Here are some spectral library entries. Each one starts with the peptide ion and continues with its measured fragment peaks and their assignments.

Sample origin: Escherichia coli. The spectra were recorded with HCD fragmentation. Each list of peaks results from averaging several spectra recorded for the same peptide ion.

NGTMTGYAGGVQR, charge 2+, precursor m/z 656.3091
104.053 20 imm(M)
129.102 32
136.076 24 imm(Y)
147.113 34
172.071 32 b2
175.119 34 y1
255.108 89 b3-H2O
256.092 16 b3-NH3
273.119 48 b3
516.289 49 y5
587.325 71 y6
750.387 32 y7
807.409 97 y8
908.457 100 y9
1039.496 55 y10
Estimated probability: 99%

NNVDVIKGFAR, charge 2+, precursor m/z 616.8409
86.098 50 imm(L/I)
104.054 14
110.072 25
120.082 25 imm(F)
129.103 36
143.119 33
156.078 14
169.135 91
171.114 30
175.120 22 y1
185.166 64
197.130 62
212.068 16 b2-NH3
213.161 31
215.141 48
229.095 64 b2
242.152 17
310.215 17
328.164 17 b3
354.179 14
412.738 100
443.191 13 b4
450.249 31 y4
482.239 21
510.799 22
550.302 17
578.345 24 y5
608.332 20 precursor-NH3^2
610.335 58
657.410 23
691.430 28 y6
770.495 13
790.503 19 y7
794.421 13
806.458 15
824.468 97
905.526 57 y8
921.421 14
1004.596 18 y9
1020.591 26
Estimated probability: 99%